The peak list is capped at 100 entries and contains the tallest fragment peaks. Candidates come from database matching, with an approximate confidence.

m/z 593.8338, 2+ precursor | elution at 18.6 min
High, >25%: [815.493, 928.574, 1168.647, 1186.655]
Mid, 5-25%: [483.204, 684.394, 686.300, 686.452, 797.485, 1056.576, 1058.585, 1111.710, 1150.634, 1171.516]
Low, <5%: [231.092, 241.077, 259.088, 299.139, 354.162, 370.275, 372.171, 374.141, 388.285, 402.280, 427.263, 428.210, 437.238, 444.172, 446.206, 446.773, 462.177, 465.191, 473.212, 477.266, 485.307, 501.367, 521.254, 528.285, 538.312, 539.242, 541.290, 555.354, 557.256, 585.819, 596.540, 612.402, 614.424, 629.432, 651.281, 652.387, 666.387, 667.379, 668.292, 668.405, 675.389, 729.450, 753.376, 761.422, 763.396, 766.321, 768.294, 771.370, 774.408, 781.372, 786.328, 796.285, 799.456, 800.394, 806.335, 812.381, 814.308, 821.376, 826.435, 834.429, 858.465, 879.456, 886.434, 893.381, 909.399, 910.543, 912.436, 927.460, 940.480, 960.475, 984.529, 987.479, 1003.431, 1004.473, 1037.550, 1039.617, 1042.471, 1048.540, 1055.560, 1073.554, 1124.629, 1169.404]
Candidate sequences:
  EELEGQIKKL: 99%
Calculated mass: 1185.6605 Da; Error: -6.3 ppm; Share of listed intensity explained: 57%; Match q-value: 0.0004; Protein match: Early endosome antigen 1 (EEA1, Q15075); Residues: 726-735; Protein's organism: Homo sapiens; Residues whose order the peaks leave open: none
Assigned peaks: 388.285 -> y3; 501.367 -> y4; 629.432 -> y5; 686.452 -> y6; 815.493 -> y7; 928.574 -> y8; 259.088 -> b2; 372.171 -> b3; 686.300 -> b6; 927.460 -> b8; 1055.560 -> b9; 528.285 -> b9(2+); 370.275 -> y3-18; 612.402 -> y5-17; 797.485 -> y7-18; 910.543 -> y8-18; 1039.617 -> y9-18; 241.077 -> b2-18; 354.162 -> b3-18; 483.204 -> b4-18; 668.292 -> b6-18; 781.372 -> b7-18; 1037.550 -> b9-18; 231.092 -> a2; 1186.655 -> p; 427.263 -> internal GQIK; 428.210 -> internal LEGQ

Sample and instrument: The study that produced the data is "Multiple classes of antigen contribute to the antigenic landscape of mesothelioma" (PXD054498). Species sampled: Homo sapiens. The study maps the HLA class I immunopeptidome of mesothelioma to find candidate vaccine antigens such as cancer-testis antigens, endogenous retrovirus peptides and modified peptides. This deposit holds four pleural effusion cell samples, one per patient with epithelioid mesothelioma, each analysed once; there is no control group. Sample details: material: pleural effusion cells; clinical group: epithelioid malignant pleural mesothelioma; extract: HLA class I peptides (W6/32 immunoprecipitation). Protease digestion: not performed. Acquisition was done on Bruker Daltonics timsTOF series.